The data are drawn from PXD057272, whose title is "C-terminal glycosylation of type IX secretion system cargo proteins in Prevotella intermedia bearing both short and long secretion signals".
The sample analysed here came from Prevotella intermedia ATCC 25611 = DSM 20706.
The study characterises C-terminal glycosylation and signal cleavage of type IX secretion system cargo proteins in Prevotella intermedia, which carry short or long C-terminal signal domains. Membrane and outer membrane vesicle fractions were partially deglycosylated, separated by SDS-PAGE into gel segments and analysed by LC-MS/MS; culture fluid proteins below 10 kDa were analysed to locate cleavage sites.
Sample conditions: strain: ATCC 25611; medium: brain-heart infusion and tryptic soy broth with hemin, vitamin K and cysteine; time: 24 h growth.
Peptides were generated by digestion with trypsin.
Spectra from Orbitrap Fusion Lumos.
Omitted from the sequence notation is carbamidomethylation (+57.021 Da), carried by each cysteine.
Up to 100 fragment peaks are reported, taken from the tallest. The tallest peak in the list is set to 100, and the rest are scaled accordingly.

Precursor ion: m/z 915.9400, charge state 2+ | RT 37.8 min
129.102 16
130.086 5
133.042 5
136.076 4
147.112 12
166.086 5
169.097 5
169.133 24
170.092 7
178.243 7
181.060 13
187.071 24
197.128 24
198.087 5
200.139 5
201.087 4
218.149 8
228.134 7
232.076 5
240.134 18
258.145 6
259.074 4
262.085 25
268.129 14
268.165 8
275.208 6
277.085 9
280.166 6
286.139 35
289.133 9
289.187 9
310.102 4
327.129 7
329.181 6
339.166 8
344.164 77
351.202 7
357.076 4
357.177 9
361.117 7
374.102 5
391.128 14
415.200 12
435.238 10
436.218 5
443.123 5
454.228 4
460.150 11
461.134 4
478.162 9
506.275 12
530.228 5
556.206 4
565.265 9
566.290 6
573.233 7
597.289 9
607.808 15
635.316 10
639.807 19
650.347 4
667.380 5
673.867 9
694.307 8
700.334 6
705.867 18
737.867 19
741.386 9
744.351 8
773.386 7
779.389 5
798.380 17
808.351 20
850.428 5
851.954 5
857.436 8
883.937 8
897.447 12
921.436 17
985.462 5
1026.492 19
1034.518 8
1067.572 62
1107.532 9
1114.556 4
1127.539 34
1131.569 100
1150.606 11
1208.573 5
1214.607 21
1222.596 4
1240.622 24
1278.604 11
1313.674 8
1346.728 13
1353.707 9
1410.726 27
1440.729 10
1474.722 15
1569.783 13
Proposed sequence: NM[Oxidation]ESLLTEVYEACKK
How sure: fairly high, 90%
Modified residues: oxidation on M2 | Calculated monoisotopic mass: 1829.8539 Da | Mass error: +6.3 ppm | Cleavages seen: 13 of 14 | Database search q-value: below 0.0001 | Neutral mass: 1829.865 Da | Residues whose order the peaks leave open: N1-M2
Fragment matches:
| m/z | ion |
|---|---|
| 147.112 | y1 +K |
| 275.208 | y2 +K |
| 435.238 | y3 +C |
| 506.275 | y4 +A |
| 635.316 | y5 +E |
| 798.380 | y6 +Y |
| 897.447 | y7 +V |
| 1026.492 | y8 +E |
| 1127.539 | y9 +T |
| 1240.622 | y10 +L |
| 1353.707 | y11 +L |
| 1440.729 | y12 +S |
| 1569.783 | y13 +E |
| 262.085 | b2 +NM[Oxidation] |
| 391.128 | b3 +E |
| 478.162 | b4 +S |
| 129.102 | y1-H2O |
| 130.086 | y1-NH3 |
| 198.087 | b2-CH4SO |
| 327.129 | b3-CH4SO |
| 374.102 | b3-NH3 |
| 460.150 | b4-H2O |
| 461.134 | b4-NH3 |
| 573.233 | b5-H2O |
| 883.937 | p-CH4SO^2 |
| 361.117 | int EAC |
| 133.042 | imm(C(cam)) |
| 136.076 | imm(Y) |
Another precursor seems to contribute: EGVAPVM[Oxidation]PLLNEM[Oxidation]EAAK (2+, m/z 915.95): b2 187.071, y2 218.149, b3 286.139, y3 289.187, b4 357.177, b5 454.228, y5 565.265, y6 694.307, b7 700.334, y7 808.351, y8 921.436, y9 1034.518, y10 1131.569, y11 1278.604, y13 1474.722